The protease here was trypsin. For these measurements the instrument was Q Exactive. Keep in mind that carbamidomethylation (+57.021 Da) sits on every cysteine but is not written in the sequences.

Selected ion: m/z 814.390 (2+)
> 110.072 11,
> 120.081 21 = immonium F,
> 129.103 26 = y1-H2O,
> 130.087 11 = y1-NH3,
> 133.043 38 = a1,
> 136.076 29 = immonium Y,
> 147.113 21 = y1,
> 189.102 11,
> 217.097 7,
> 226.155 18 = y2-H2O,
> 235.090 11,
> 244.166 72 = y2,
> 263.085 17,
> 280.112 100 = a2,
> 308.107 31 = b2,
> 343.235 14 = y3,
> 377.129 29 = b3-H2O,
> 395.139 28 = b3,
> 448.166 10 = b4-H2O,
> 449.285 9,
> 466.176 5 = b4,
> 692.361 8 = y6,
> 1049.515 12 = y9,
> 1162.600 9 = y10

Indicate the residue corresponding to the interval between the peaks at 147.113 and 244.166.
The step is 97.053; proline (P) has residue mass 97.053 and matches it.

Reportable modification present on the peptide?
Negative.

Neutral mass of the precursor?
The neutral mass is 1626.765 Da, from (m/z − 1.00728) × 2.

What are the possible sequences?
CFSALELDEGYVPK
Reliability: 99%

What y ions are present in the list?
y1, y2, y3, y6, y9 and y10.